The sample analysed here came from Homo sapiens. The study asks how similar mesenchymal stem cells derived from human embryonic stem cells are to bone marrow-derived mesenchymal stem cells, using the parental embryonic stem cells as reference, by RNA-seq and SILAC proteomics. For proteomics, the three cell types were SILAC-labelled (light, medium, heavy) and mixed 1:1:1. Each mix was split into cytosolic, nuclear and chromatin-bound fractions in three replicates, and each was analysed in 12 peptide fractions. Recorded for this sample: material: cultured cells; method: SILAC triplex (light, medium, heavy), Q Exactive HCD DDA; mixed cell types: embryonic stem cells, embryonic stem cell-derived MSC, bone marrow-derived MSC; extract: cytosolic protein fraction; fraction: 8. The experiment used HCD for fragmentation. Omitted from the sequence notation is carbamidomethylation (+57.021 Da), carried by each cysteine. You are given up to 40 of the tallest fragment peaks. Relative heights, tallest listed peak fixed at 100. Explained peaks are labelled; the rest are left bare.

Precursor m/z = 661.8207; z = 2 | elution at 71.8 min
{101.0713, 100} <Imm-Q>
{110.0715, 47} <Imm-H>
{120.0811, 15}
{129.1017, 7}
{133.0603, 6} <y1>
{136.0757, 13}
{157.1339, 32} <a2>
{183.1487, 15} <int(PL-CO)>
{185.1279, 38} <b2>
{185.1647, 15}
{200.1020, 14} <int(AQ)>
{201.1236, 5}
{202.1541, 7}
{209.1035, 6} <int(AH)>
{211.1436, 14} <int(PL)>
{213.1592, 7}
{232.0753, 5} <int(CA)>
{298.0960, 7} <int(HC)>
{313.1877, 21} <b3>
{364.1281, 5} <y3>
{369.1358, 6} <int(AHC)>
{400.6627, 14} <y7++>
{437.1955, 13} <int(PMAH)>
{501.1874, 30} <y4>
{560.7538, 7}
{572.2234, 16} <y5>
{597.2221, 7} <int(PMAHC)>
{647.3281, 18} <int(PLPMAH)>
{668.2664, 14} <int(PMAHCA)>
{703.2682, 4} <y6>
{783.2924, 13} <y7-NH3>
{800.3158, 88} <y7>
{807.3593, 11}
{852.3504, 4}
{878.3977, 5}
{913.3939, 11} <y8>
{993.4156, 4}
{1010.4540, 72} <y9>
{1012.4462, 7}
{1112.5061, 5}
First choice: LAQPLPMAHCAN - very high, 99%
Molecular formula: C56H91N17O16S2; Error: -0.2 ppm; Matched intensity: 85%; Cleavages seen: 9 of 11; From protein: E3 ubiquitin-protein transferase MAEA (MAEA, Q7L5Y9); Order not fixed by the main ion series: L1-A2, C10-A11